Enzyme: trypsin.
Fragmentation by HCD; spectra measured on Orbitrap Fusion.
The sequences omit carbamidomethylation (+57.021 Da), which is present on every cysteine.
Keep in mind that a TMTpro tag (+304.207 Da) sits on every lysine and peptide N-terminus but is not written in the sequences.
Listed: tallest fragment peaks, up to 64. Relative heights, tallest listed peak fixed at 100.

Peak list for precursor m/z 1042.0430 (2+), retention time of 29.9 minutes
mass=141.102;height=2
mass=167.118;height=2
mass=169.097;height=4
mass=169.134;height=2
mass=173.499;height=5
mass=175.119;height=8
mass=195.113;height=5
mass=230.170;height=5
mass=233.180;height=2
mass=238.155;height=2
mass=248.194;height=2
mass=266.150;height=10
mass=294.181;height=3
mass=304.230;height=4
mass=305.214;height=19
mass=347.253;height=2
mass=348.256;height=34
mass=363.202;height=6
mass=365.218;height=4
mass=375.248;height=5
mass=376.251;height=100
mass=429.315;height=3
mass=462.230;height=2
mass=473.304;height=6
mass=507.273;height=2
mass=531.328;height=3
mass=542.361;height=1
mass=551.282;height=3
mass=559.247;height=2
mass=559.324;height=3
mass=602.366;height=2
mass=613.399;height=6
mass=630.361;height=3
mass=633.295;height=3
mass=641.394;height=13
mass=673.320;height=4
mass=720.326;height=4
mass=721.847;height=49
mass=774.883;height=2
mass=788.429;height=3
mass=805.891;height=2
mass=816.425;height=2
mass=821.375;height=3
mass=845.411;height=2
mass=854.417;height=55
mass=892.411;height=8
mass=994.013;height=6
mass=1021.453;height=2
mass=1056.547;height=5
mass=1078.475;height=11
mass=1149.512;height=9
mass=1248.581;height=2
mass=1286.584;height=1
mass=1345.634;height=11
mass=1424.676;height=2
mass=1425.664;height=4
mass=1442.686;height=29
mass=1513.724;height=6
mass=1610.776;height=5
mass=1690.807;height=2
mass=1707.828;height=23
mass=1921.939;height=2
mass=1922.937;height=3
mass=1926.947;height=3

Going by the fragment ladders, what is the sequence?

Neutral precursor mass: 2082.071 Da, from m/z 1042.0430 at charge 2+.

y ions: C-terminus first, starting mass water plus a proton (19.018):
y1 175.119: +156.101 = R
y? 462.230: +287.111 = tentatively T + W, order unknown
y? 633.295: +171.065 = tentatively G + N, order unknown
y? 720.326: +87.031 = S
y? 821.375: +101.049 = T
y? 892.411: +71.036 = A
y? 1021.453: +129.042 = E
y? 1078.475: +57.022 = G
y? 1149.512: +71.037 = A
y? 1248.581: +99.069 = V
y? 1345.634: +97.053 = P
y? 1442.686: +97.052 = P
y? 1513.724: +71.038 = A
y? 1610.776: +97.052 = P
y? 1707.828: +97.052 = P
Subtracting the last y ion from MH+: 375.25 = A with the terminal +304.21

b series, N-terminal end first, starting from the mass of a proton (1.007):
b1 376.251: +375.244 = A with the terminal +304.21
b2 473.304: +97.053 = P
b4 641.394: +168.090 = tentatively A + P, order unknown

Together the steps give APPAPPVAGEATS<171.065><287.111>R, with each open stretch written as its mass.

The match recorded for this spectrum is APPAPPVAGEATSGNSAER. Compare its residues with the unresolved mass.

GN accounts for the 171.065 gap (calc. 171.064).
SAE accounts for the 287.111 gap (calc. 287.112).
The peptide's calculated mass is 2082.067 Da.

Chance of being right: 99%
Peak identities: y1 = 175.12; y4 = 462.23; y6 = 633.30; y7 = 720.33; y8 = 821.38; y9 = 892.41; y10 = 1021.45; y11 = 1078.48; y12 = 1149.51; y13 = 1248.58; y14 = 1345.63; y14^2+ = 673.32; y15 = 1442.69; y15^2+ = 721.85; y16 = 1513.72; y17 = 1610.78; y17^2+ = 805.89; y18 = 1707.83; y18^2+ = 854.42; b1 = 376.25; b2 = 473.30; b4 = 641.39; y5-17 = 559.25; y15-18 = 1424.68; y15-17 = 1425.66; y18-17 = 1690.81; y18-18^2+ = 845.41; a1 = 348.26; a3 = 542.36; a4 = 613.40; int. PA-28 = 141.10; int. PP-28 = 167.12; int. PA = 169.10; int. PP = 195.11; int. PPA = 266.15; int. PPV = 294.18; int. PPAP = 363.20; int. APPV = 365.22; int. PPVAGE = 551.28; int. PPAPPV = 559.32; tag ion = 305.21